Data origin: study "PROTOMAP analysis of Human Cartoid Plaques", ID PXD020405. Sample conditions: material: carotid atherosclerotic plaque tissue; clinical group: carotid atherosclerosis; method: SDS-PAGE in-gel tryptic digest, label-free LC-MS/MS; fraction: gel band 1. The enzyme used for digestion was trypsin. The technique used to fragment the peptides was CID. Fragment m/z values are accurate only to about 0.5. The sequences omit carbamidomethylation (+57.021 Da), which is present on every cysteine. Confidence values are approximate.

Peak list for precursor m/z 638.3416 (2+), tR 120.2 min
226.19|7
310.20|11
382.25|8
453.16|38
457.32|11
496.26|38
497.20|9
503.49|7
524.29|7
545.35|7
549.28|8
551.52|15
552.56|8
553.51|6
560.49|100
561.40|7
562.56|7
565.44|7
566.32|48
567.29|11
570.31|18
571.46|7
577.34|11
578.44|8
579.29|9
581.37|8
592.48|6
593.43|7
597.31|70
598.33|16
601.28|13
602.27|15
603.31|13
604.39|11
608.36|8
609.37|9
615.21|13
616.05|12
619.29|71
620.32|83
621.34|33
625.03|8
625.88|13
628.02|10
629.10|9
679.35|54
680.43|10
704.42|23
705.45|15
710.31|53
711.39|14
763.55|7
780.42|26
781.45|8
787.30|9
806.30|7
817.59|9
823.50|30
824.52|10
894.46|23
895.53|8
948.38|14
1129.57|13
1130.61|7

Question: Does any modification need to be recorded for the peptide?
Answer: Yes. Reportable: formylation on the N-terminus.

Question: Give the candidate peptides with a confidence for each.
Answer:
* [Formyl]-QPQAIITWYK 90%

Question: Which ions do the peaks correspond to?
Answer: 310.20 y2; 496.26 y3; 597.31 y4; 710.31 y5; 823.50 y6; 894.46 y7; 560.49 y9^2+; 382.25 b3; 453.16 b4; 566.32 b5; 679.35 b6; 780.42 b7; 1129.57 b9; 579.29 y4-H2O; 549.28 b5-NH3; 226.19 a2; 497.20 y3 isotope; 567.29 b5 isotope; 598.33 y4 isotope; 680.43 b6 isotope; 711.39 y5 isotope; 781.45 b7 isotope; 824.52 y6 isotope; 895.53 y7 isotope; 1130.61 b9 isotope

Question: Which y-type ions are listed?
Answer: y2, y3, y4, y5, y6, y7 and y9.